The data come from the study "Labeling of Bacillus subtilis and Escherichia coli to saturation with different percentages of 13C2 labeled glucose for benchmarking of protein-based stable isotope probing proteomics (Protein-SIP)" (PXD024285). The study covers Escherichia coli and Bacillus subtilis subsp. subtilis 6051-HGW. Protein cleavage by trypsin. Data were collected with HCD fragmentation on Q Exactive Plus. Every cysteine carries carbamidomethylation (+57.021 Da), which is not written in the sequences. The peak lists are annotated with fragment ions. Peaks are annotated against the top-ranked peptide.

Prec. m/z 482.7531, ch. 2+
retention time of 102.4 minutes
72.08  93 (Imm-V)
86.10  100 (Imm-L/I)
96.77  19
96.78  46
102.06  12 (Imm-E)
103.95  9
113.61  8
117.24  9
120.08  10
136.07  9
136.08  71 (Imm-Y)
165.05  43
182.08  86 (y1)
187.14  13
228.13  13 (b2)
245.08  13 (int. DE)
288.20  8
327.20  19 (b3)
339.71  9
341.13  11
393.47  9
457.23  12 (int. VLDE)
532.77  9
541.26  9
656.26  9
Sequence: INVLDEVY
Conf.: 85%
Molecular formula: C44H69N9O15
Monoisotopic mass: 963.4913 Da
Precursor mass error: +0.3 ppm
Explained intensity: 65%
Cleavages seen: 3 of 7
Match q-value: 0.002
Source protein: HTH-type transcriptional regulator HdfR (hdfR, Q8XAW1)
Order not fixed by the main ion series: I1-N2, L4-V7